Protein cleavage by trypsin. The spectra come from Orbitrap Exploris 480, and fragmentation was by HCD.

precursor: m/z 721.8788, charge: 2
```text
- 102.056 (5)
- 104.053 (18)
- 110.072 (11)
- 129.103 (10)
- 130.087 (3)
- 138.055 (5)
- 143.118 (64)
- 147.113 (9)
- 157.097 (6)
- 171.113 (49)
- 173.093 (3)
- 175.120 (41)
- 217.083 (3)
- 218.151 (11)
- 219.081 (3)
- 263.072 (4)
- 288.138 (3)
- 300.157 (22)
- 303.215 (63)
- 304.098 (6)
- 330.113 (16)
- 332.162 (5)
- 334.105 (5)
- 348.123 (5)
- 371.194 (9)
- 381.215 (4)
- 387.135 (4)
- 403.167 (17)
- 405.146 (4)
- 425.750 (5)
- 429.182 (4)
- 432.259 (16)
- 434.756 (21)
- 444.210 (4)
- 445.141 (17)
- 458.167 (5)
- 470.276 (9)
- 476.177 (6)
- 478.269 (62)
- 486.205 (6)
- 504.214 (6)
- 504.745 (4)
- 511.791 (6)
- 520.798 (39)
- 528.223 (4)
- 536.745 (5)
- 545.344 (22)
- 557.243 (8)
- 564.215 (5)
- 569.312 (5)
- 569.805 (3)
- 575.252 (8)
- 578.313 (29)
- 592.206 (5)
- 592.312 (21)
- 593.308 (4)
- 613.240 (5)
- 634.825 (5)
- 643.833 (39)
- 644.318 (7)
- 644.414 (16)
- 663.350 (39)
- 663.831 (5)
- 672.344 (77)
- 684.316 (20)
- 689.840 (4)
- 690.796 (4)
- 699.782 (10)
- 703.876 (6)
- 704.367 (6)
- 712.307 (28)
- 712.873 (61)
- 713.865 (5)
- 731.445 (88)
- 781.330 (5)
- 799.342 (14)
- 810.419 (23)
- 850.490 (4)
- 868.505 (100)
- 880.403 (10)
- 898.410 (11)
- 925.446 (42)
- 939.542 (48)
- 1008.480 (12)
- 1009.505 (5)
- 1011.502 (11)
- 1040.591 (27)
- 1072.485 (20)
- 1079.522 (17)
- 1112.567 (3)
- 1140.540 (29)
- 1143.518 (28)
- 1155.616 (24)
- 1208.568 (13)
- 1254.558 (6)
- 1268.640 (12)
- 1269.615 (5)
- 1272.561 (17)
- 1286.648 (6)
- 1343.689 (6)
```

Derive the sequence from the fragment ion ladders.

Precursor: m/z 721.8788; charge: 2+; neutral mass: 1441.743 Da.

y-ion ladder, read starting at the C-terminus, from H2O plus a proton (19.018):
y1 175.120: +156.102 = R
y2 303.215: +128.095 = K
y3 432.259: +129.044 = E
y4 545.344: +113.085 = L/I
y5 644.414: +99.070 = V
y6 731.445: +87.031 = S
y7 868.505: +137.060 = H
y8 939.542: +71.037 = A
y9 1040.591: +101.049 = T
y10 1155.616: +115.025 = D
y11 1286.648: +131.032 = M
y12 1343.689: +57.041 = G
Gap from the last y ion to MH+: 99.06 = V

b series, read from the N-terminus, beginning at a proton (1.007):
b 157.097: +156.090 = maybe R, or G + V; order not shown
b 288.138: +131.041 = M
b 403.167: +115.029 = D
b 504.214: +101.047 = T
b 575.252: +71.038 = A
b 712.307: +137.055 = H
b 799.342: +87.035 = S
b 898.410: +99.068 = V
b 1011.502: +113.092 = L/I
b 1140.540: +129.038 = E
b 1268.640: +128.100 = K
From the final b ion to the full peptide (MH+, water subtracted): 156.10 = R

Record: peptide VGMDTAHSVLEKR, matched; mass 1441.735 Da, calculated. Note that the steps do not separate L from I.

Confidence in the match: 99%
Matched peaks: 102.056 immonium E, 104.053 immonium M, 110.072 immonium H, 129.103 a2, 157.097 b2, 173.093 internal TA, 175.120 y1, 217.083 internal DT, 288.138 b3, 303.215 y2, 304.098 internal GMD, 330.113 internal MDT-H2O, 348.123 internal MDT, 403.167 b4, 405.146 internal GMDT, 425.750 y7-H2O++, 432.259 y3, 434.756 y7++, 470.276 y8++, 486.205 b5-H2O, 504.214 b5, 511.791 y9-H2O++, 520.798 y9++, 545.344 y4, 557.243 b6-H2O, 569.312 y10-H2O++, 569.805 y10-NH3++, 575.252 b6, 578.313 y10++, 634.825 b12++, 643.833 y11++, 644.414 y5, 663.831 y12-NH3++, 672.344 y12++, 684.316 a7, 712.307 b7, 712.873 parent-H2O++, 731.445 y6, 781.330 b8-H2O, 799.342 b8, 850.490 y7-H2O, 868.505 y7, 880.403 b9-H2O, 898.410 b9, 939.542 y8, 1011.502 b10, 1040.591 y9, 1140.540 b11, 1155.616 y10, 1268.640 b12, 1286.648 y11, 1343.689 y12